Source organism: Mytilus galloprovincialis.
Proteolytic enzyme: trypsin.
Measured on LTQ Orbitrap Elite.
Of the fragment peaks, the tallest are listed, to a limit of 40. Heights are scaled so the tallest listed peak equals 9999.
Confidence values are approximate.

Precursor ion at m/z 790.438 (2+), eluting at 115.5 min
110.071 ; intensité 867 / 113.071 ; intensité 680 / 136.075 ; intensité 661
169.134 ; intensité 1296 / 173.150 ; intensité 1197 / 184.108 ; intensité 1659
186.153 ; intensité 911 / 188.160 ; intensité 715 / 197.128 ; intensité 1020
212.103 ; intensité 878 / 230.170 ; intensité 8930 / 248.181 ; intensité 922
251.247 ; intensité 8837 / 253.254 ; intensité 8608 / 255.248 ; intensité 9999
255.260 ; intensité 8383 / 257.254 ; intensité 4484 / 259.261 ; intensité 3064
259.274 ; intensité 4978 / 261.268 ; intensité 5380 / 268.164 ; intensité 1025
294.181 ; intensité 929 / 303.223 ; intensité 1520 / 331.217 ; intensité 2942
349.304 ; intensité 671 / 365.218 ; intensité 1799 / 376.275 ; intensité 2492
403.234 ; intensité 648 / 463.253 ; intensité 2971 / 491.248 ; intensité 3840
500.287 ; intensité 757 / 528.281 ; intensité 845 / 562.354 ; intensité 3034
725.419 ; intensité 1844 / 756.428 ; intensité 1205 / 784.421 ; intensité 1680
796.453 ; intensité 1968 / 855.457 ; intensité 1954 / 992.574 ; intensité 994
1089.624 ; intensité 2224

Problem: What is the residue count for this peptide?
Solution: 9 residues in total.

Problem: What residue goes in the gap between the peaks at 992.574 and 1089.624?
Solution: Spacing 97.050 -> proline (P), residue mass 97.053.

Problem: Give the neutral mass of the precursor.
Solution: Multiplying (m/z − 1.00728) by 2 gives a neutral mass of 1578.861 Da.

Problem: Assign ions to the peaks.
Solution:
376.275,y_1
562.354,y_2
725.419,y_3
796.453,y_4
992.574,y_6
1089.624,y_7
331.217,b_1
491.248,b_2
784.421,b_5
855.457,b_6
303.223,a_1
463.253,a_2
756.428,a_5
268.164,int. PVA
294.181,int. PPV
365.218,int. PPVA
528.281,int. PPVAY
136.075,imm(Y)
230.170,intact tag

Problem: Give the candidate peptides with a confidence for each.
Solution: (+229.16)-TC(+57.02)PPVAYWK(+229.16) [99%]

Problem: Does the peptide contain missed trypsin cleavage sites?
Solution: None present.

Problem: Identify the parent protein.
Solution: Glycosyltransferase family 92 protein (MGAL_10B004744, A0A8B6DX87), residues 415 to 423.